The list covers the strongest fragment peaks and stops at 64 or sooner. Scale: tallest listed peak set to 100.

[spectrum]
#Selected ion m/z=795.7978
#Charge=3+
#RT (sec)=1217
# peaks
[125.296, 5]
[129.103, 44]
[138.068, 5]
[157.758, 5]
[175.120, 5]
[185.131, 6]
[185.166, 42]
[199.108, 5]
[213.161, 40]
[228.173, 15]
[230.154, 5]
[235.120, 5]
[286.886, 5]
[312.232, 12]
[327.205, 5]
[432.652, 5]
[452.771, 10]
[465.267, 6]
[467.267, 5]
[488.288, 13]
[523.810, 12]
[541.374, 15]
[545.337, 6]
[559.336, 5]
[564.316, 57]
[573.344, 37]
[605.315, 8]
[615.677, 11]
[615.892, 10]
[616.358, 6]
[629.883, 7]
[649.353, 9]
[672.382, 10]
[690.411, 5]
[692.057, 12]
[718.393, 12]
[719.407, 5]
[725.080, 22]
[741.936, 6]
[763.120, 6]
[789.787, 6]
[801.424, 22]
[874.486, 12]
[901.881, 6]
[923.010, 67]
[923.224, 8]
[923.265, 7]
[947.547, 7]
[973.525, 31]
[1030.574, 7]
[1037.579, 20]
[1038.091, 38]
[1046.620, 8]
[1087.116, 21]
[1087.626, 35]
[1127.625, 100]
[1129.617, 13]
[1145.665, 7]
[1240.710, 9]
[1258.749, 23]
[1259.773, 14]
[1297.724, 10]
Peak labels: 175.12: y(1) +R, 672.38: y(7), 801.42: y(8) +E, 465.27: y(9)^2+ +K, 1030.57: y(10) +T, 1127.63: y(11) +P, 564.32: y(11)^2+, 1240.71: y(12) +I, 1297.72: y(13) +G, 874.49: y(17)^2+, 923.01: y(18)^2+ +P, 973.53: y(19)^2+ +T, 1037.58: y(20)^2+ +K, 692.06: y(20)^3+, 1087.12: y(21)^2+ +V, 725.08: y(21)^3+, 213.16: b(2) +VI, 312.23: b(3) +V, 541.37: b(5) +KT, 452.77: b(8)^2+ +PHE, 488.29: b(9)^2+ +A, 1145.67: b(11) +LG, 573.34: b(11)^2+, 1258.75: b(12) +I, 629.88: b(12)^2+, 185.17: a(2), 789.79: p-H2O^3+, 185.13: internal AL, 199.11: internal TP, 228.17: internal VK, 235.12: internal PH, 327.21: internal KTP, 1087.63: y(21)^2+ iso1
Call: VIVKTPHEALGIPTKEANAAGLR
Match confidence: 99%
Mods: none | Explained intensity: 71% | Bond coverage: 15 of 22 | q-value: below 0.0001 | Organism: Acididesulfobacillus acetoxydans | Measured neutral mass: 2384.372 Da | Residues the ladder does not order: V1-I2, H7-E8, A17-L22

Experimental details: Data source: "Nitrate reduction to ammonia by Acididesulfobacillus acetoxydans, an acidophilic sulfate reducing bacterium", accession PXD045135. The specimen is from Acididesulfobacillus acetoxydans. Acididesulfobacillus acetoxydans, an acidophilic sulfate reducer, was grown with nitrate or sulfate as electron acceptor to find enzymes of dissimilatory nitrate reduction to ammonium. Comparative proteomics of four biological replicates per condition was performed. Sample details: strain: DSM 29876; material: cells; medium: anoxic basal medium with glycerol and yeast extract; time: mid-exponential phase; treatment: sulfate as electron acceptor (20 mM sulfate). Proteolysis was carried out with trypsin. Precursors were fragmented using HCD; instrument: Orbitrap Exploris 480.